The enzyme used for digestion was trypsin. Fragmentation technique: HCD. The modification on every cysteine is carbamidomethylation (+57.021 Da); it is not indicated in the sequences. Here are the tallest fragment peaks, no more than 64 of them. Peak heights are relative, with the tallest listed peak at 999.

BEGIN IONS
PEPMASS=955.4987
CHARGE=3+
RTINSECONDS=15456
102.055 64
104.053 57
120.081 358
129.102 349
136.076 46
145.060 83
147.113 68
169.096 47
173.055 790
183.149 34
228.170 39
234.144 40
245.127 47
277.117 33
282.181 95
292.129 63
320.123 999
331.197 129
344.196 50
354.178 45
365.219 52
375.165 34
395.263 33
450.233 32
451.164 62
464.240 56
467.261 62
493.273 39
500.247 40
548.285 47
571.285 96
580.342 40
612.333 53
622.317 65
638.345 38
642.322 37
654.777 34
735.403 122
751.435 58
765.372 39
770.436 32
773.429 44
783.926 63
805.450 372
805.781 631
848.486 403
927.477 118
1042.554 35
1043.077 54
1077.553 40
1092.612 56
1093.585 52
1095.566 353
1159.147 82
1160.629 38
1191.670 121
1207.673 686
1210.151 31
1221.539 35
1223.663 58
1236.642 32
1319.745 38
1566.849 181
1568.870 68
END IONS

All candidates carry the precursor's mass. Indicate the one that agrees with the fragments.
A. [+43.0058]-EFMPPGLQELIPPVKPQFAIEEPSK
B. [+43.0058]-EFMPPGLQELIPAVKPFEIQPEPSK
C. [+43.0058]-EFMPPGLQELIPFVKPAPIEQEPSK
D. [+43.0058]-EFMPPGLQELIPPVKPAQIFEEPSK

C, sequence [+43.0058]-EFMPPGLQELIPFVKPAPIEQEPSK. Matches among the b and y ions: 11 for A, 13 for B, 17 for C and 11 for D.

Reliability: 99%
Peak annotations: 147.11 [y1]; 234.14 [y2]; 331.20 [y3]; 927.48 [y8]; 464.24 [y8++]; 1095.57 [y10]; 548.29 [y10++]; 1223.66 [y11]; 612.33 [y11++]; 735.40 [y13++]; 1566.85 [y14]; 783.93 [y14++]; 1159.15 [y21++]; 1207.67 [y22++]; 805.45 [y22+++]; 173.06 [b1]; 320.12 [b2]; 451.16 [b3]; 129.10 [y1-H2O]; 1077.55 [y10-H2O]; 145.06 [a1]; 292.13 [a2]; 169.10 [int(PA)]; 228.17 [int(VK)]; 245.13 [int(PF)]; 282.18 [int(API)]; 344.20 [int(PFV)]; 365.22 [int(PPGL)]; 493.27 [int(PPGLQ)]; 622.32 [int(PPGLQE)]; 638.35 [int(PGLQEL)]; 102.06 [imm. E]; 104.05 [imm. M]; 120.08 [imm. F]; 805.78 [y22+++ iso1]